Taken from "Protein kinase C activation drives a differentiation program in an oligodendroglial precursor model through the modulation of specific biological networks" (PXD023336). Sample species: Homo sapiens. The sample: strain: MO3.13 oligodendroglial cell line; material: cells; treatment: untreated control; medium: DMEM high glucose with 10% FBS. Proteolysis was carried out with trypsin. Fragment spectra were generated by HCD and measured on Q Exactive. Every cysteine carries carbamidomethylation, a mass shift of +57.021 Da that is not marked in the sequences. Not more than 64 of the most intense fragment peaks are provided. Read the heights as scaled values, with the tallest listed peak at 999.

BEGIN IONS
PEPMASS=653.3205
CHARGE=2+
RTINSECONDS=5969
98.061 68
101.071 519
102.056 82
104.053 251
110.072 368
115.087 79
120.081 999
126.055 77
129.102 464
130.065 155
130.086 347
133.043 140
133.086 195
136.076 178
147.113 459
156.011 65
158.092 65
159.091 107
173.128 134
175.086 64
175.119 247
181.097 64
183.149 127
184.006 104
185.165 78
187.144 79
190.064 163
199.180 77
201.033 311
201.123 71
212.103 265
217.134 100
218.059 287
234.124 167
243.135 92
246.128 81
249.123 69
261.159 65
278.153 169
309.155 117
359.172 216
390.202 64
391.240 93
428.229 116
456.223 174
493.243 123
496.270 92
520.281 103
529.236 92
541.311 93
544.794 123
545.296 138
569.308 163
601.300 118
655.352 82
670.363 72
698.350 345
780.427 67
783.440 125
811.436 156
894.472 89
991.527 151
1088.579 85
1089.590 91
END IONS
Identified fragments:
120.08: immonium F
129.10: y1-H2O
147.11: y1
130.09: y1-NH3
698.35: PPNFLE internal
218.06: b2
104.05: immonium M
359.17: PNF internal
456.22: PPNF internal
278.15: y2
190.06: a2
569.31: PPNFL internal
991.53: y8
133.04: immonium C(cam)
545.30: y9 2+ 13C
544.79: y9 2+
601.30: PNFLE internal
309.16: PPN internal
520.28: y4
391.24: y3
496.27: y8 2+
1089.59: y9 13C
894.47: y7
1088.58: y9
102.06: immonium E
780.43: y6
390.20: FLE internal
Rank 1: GCPPNFLELMK - 99%
Mods: only the fixed ones
Molecular formula: C58H92N14O16S2
Precursor mass error: +0.6 ppm
Matched intensity: 53%
Cleavages seen: 8 of 10
From protein: Paraneoplastic antigen-like protein 5 (PNMA5, Q96PV4)
Location: 313-323
Taxon: Homo sapiens
Order not fixed by the main ion series: G1-C2, F6-L7